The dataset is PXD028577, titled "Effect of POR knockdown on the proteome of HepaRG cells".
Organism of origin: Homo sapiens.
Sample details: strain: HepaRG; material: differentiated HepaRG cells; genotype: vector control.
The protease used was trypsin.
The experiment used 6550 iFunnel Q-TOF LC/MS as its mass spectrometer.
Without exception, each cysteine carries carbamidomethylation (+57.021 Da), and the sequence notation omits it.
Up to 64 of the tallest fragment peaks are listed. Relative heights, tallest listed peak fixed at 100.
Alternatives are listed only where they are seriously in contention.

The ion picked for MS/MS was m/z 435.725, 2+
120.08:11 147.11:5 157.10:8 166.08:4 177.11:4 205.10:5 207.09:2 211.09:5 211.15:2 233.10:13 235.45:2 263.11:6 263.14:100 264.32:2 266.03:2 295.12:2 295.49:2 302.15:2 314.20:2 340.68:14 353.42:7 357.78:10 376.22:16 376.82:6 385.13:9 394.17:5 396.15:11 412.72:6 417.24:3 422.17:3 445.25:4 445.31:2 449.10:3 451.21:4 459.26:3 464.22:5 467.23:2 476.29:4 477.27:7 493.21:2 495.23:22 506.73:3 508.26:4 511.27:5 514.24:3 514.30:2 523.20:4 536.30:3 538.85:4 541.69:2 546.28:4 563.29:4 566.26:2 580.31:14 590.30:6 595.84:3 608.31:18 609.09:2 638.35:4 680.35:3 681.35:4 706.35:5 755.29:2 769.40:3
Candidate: TMYVLPF - 85%; alternatively TMYVIPF - 10%
PTMs: none
Formula: C43H63N7O10S
Calculated mass: 869.4357 Da
Explained intensity: 53%
Peak labels for the first candidate: 120.08 is imm F, 166.08 is y1, 205.10 is a2, 233.10 is b2, 263.14 is y2, 376.22 is y3, 396.15 is b3, 467.23 is a4, 495.23 is b4, 580.31 is a5, 590.30 is b5-18, 608.31 is b5, 638.35 is y5, 769.40 is y6